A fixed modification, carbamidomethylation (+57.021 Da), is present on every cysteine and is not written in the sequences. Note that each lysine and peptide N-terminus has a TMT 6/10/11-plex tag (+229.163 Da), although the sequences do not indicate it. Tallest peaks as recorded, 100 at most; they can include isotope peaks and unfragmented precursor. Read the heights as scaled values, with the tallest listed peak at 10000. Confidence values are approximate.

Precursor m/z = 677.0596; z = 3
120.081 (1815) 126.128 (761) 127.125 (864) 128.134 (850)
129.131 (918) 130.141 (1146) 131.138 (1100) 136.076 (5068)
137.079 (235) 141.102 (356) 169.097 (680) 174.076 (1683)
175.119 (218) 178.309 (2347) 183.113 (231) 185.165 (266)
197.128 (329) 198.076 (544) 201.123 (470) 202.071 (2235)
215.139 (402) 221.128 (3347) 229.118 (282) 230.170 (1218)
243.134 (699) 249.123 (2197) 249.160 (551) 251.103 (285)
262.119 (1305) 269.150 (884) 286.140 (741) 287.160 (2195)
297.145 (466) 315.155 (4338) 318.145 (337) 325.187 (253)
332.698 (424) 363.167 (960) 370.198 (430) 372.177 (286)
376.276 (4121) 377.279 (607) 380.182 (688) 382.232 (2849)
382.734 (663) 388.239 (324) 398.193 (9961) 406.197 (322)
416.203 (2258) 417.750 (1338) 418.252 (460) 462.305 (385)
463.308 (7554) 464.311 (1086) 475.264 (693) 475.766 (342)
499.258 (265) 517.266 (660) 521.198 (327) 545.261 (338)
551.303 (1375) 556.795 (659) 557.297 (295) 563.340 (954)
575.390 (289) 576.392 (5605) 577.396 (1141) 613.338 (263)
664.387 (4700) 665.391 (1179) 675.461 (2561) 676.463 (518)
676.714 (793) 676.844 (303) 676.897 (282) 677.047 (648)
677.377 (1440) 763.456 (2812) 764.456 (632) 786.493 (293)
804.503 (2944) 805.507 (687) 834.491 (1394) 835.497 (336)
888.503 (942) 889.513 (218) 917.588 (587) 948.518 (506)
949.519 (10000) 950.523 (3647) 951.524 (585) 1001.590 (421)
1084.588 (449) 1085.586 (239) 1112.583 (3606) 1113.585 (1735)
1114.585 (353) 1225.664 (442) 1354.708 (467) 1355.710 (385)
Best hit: SAYLVADYIEVISK, probability 0.99
PTMs: only the fixed ones
Molecular formula: C89[13C]8H155N17[15N]2O27
Mass error: +1.0 ppm
Cleavages seen: 12 of 13
Order taken from the database: S1-A2
Interpreted peaks:
- 126.128: tag reporter
- 127.125: tag reporter
- 128.134: tag reporter
- 129.131: tag reporter
- 130.141: tag reporter
- 131.138: tag reporter
- 136.076: imm. Y
- 137.079: imm. Y isotope
- 183.113: internal-IS-H2O
- 201.123: internal-IS
- 215.139: internal-IE-CO
- 229.118: internal-EV
- 230.170: tag ion
- 243.134: internal-IE
- 286.140: internal-VAD
- 376.276: y1
- 377.279: y1 isotope
- 388.239: b2
- 406.197: internal-YIE
- 463.308: y2
- 464.311: y2 isotope
- 551.303: b3
- 576.392: y3
- 577.396: y3 isotope
- 664.387: b4
- 665.391: b4 isotope
- 763.456: b5
- 764.456: b5 isotope
- 786.493: y5-H2O
- 804.503: y5
- 805.507: y5 isotope
- 834.491: b6
- 835.497: b6 isotope
- 917.588: y6
- 949.519: b7
- 950.523: b7 isotope
- 951.524: b7 2nd isotope
- 1084.588: a8
- 1085.586: a8 isotope
- 1112.583: b8
- 1113.585: b8 isotope
- 1114.585: b8 2nd isotope
- 1225.664: b9
- 1354.708: b10
- 1355.710: b10 isotope

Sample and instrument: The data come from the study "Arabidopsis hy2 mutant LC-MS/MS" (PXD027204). The sample is from Arabidopsis thaliana. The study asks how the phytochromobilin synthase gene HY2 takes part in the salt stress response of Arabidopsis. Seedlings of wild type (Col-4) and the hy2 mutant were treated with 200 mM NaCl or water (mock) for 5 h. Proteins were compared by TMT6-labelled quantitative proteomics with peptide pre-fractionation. Proteolysis was carried out with trypsin. The measurements used Orbitrap Fusion Lumos as the mass spectrometer and HCD for fragmentation.